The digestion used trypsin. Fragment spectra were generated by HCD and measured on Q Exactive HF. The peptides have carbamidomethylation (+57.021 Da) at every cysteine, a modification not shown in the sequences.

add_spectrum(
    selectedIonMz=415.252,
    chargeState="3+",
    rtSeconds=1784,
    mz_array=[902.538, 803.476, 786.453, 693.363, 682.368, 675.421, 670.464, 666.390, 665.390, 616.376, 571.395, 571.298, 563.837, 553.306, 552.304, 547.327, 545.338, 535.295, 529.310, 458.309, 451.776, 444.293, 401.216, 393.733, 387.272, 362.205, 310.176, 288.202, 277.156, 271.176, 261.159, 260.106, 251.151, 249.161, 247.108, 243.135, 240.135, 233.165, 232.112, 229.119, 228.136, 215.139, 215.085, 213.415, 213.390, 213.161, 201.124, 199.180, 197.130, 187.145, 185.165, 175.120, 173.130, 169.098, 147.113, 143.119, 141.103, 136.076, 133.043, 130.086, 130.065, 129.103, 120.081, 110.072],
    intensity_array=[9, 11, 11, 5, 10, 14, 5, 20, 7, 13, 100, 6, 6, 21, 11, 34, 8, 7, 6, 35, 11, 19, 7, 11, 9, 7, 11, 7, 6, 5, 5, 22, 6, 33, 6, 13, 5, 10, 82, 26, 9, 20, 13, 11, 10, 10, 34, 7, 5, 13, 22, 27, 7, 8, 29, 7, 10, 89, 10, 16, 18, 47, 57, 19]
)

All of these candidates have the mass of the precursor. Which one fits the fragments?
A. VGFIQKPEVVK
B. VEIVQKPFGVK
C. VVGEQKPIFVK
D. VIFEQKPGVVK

Answer: B
Count the b and y ions that match: 2 for A, 7 for B, 2 for C and 3 for D.

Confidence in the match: secure, 99%
Interpreted peaks: 147.113 = y1; 547.327 = y5; 675.421 = y6; 803.476 = y7; 902.538 = y8; 451.776 = y8++; 229.119 = b2; 129.103 = y1-H2O; 130.086 = y1-NH3; 786.453 = y7-NH3; 393.733 = y7-NH3++; 563.837 = y10-H2O++; 552.304 = b5-NH3; 201.124 = a2; 401.216 = PFGV internal; 120.081 = F immonium